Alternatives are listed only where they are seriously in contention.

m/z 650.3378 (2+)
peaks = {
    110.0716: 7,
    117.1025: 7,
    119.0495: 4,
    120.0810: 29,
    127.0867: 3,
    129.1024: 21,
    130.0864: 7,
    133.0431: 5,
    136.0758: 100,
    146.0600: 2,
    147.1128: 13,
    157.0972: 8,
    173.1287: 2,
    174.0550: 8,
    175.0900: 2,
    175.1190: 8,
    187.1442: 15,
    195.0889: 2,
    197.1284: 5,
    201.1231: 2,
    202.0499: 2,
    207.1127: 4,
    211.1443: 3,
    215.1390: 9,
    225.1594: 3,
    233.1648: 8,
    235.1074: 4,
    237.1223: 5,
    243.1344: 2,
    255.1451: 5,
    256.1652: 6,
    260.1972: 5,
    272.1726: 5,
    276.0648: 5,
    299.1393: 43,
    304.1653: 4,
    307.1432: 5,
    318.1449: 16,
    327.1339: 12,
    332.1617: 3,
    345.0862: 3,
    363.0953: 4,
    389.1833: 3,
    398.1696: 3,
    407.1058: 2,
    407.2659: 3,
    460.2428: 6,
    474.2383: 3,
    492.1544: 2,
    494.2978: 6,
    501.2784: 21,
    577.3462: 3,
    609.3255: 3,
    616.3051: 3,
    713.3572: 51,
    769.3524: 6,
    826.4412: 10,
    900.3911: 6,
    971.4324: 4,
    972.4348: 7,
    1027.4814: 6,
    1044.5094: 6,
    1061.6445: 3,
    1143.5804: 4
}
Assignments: 129.1024 a2; 157.0972 b2; 175.1190 y1; 255.1451 y2-NH3; 256.1652 b3; 272.1726 y2; 474.2383 b4; 501.2784 y5; 616.3051 y6; 713.3572 y7; 826.4412 y8; 1027.4814 y9-NH3; 1044.5094 y9; 1143.5804 y10
Best match: GVVW[Dioxidation]LPDSAAPR (prob. 0.90)
Modifications: dioxidation on W4
Theoretical neutral mass: 1298.6619 Da
Intensity explained: 27%
Measured neutral mass: 1298.661 Da
Order taken from the database: G1-V2, S8-A10

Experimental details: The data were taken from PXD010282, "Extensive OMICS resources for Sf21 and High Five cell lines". Species listed for the study: Spodoptera frugiperda and Trichoplusia ni. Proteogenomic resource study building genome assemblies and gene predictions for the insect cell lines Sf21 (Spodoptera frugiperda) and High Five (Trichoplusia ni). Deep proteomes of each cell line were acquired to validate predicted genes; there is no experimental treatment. The peptides come from proteins digested with trypsin. These are deconvoluted peaks, so an ion of higher charge, the precursor included, can appear at its 1+ m/z.